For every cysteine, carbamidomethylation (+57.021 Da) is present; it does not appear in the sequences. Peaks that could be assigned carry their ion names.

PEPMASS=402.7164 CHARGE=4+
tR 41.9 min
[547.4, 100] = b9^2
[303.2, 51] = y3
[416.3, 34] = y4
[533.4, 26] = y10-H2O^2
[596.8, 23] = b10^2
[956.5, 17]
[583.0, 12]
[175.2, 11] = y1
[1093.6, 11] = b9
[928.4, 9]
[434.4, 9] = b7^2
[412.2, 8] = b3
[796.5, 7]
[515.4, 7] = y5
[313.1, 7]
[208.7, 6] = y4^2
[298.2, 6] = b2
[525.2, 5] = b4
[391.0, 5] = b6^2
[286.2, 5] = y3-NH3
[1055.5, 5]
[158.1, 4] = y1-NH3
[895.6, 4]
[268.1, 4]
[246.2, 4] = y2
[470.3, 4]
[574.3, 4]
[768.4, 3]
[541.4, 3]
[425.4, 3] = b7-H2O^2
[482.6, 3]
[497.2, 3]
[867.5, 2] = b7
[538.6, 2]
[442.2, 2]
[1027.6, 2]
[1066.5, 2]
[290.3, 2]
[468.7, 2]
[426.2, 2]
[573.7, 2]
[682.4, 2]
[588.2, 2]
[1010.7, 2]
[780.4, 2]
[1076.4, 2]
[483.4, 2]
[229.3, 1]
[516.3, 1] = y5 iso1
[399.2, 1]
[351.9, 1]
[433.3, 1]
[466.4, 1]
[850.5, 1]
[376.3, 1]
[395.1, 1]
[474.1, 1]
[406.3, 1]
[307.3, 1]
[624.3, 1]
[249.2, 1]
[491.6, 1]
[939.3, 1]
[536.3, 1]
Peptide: HCNLVRSPEVLGAR
Reliability: 99%
Modified residues: only the fixed ones; Elemental formula: C67H114N24O20S; Theoretical neutral mass: 1606.8362 Da; Explained intensity: 71%; Cleavages seen: 10 of 13; Protein: Glutamate receptor (LOC110088229, A0A6J0V3G7); Protein positions: 349-362; Species: Pogona vitticeps; Observed mass: 1606.836 Da; Order not shown by the fragments: H1-C2, V5-R6, P8-E9

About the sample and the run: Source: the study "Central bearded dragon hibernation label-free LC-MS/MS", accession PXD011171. Organism of origin: Pogona vitticeps. The study profiles transcriptome and proteome changes across the hibernation season in a reptile, the central bearded dragon. Brain, heart and skeletal muscle were taken from three male animals per time point; proteomics compared late hibernation with 2 months post-arousal using label-free quantification. The proteins underwent trypsin digestion. Acquisition instrument: Orbitrap Fusion Lumos. The fragment scans are low resolution (about ±0.5 m/z).